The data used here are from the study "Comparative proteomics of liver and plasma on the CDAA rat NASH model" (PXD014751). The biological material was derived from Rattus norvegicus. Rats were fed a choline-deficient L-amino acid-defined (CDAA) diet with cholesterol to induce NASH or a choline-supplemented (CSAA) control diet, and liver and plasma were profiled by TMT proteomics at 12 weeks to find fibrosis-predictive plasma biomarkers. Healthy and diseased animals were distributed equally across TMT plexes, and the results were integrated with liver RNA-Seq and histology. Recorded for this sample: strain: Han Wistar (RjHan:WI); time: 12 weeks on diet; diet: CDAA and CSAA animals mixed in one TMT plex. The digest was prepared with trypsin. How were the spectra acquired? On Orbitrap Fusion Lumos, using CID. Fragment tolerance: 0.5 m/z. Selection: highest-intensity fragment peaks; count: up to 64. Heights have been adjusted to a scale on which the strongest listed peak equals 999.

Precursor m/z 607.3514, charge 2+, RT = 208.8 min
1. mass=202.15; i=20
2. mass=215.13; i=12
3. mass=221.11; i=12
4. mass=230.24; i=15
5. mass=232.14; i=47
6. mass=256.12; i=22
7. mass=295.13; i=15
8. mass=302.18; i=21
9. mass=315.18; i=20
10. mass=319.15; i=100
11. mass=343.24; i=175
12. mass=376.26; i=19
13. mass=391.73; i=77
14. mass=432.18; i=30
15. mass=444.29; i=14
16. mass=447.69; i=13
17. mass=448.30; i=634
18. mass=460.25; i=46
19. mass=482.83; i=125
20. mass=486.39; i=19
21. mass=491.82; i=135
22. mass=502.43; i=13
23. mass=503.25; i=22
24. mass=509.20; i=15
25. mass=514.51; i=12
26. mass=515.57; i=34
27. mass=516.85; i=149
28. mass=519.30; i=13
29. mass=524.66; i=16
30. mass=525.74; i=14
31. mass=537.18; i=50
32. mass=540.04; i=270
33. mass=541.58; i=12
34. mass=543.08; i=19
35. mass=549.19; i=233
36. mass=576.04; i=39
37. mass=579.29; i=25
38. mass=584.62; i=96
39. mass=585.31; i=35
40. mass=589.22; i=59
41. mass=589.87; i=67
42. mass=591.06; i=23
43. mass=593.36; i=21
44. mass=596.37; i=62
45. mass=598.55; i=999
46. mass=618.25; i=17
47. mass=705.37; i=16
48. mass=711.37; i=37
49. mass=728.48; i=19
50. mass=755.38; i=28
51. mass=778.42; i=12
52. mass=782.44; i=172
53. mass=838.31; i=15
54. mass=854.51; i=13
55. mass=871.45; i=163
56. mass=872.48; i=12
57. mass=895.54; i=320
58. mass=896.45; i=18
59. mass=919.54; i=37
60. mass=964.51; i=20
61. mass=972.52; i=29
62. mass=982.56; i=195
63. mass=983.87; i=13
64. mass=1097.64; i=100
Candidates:
#1 [TMT6plex]-LPGVDALSNV, firm
Calculated mass: 1212.6917 Da
Error: -2.8 ppm
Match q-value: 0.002
Source protein: Phosphoglycerate kinase 1 (Pgk1, P16617)
Location: 408-417
Observed mass: 1212.688 Da
Termini: one end was not made by the enzyme
Stretches of unproven order: P2-V4, N9-V10
Annotated peaks: 232.14: y2+ | 302.18: y3-NH3+ | 315.18: a1+ | 319.15: y3+ | 343.24: b1+ | 432.18: y4+ | 503.25: y5+ | 596.37: b4+ | 598.55: prec-H2O++ | 711.37: b5+ | 782.44: b6+ | 871.45: y9+ | 872.48: y9+ isotope | 895.54: b7+ | 896.45: b7+ isotope | 964.51: b8-H2O+ | 982.56: b8+